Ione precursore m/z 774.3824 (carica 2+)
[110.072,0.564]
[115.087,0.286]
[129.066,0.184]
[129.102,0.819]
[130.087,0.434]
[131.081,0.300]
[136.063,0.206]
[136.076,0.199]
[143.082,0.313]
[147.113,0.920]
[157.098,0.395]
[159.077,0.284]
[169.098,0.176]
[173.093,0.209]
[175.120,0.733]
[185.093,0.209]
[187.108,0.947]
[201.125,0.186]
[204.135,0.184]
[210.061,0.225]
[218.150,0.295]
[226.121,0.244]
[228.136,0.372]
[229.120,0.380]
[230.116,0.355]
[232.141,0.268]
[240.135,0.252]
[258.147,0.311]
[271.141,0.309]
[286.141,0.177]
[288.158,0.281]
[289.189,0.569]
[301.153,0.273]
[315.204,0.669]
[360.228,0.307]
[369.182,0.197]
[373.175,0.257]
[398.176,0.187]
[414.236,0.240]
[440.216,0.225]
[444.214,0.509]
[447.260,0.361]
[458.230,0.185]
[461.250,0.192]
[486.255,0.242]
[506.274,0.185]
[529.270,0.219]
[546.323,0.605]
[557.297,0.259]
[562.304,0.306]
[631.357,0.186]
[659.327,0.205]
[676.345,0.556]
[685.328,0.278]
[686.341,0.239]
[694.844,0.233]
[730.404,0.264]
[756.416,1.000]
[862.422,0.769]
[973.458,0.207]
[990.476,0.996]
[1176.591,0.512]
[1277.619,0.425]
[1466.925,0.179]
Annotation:
  175.120 y1
  232.141 y2
  461.250 y4
  562.304 y5
  676.345 y6
  862.422 y7
  990.476 y8
  1176.591 y9
  1277.619 y10
  143.082 b2
  271.141 b3
  686.341 b6
  444.214 y4-NH3
  659.327 y6-NH3
  973.458 y8-NH3
  694.844 y11-NH3++
  115.087 a2
  301.153 internal AQT
Ranked matches: {"AAQTK[Carboxymethyl]QWNTTQGR": "75%"}

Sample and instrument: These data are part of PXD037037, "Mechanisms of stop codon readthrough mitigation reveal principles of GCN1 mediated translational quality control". Species in the dataset: Caenorhabditis elegans and Homo sapiens. Protein cleavage by trypsin. Instrument: Q Exactive HF; fragmentation: HCD.